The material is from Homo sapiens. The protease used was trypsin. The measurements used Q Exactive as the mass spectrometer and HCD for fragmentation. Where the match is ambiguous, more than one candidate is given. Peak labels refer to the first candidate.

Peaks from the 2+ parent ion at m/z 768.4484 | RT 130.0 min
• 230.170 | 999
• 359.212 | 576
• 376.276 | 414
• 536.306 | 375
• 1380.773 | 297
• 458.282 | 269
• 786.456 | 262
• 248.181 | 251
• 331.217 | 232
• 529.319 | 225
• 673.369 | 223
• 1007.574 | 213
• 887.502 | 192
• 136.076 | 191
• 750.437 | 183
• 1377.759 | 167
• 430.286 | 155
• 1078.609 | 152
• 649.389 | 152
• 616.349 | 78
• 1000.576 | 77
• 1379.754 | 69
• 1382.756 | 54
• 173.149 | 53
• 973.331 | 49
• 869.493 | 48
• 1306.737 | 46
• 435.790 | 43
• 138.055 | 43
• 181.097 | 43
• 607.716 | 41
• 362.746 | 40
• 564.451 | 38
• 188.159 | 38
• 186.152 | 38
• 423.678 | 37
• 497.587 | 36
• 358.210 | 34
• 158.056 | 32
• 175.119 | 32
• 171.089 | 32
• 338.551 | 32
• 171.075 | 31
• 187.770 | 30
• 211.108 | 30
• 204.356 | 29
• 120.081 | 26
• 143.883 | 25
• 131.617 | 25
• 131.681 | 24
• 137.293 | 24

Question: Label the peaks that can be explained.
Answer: {"376.276": "y1", "536.306": "y2", "649.389": "y3", "750.437": "y4", "1007.574": "y7", "1078.609": "y8", "359.212": "b1", "458.282": "b2", "529.319": "b3", "616.349": "b4", "673.369": "b5", "786.456": "b6", "887.502": "b7", "869.493": "b7-H2O", "331.217": "a1", "430.286": "a2", "230.170": "cleaved tag"}

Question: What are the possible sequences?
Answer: [TMT6plex]-EVASGLTLC[Carbamidomethyl]K[TMT6plex]
Reliability: high, 99%

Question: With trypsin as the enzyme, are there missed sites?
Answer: None.

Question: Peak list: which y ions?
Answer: y1, y2, y3, y4, y7 and y8.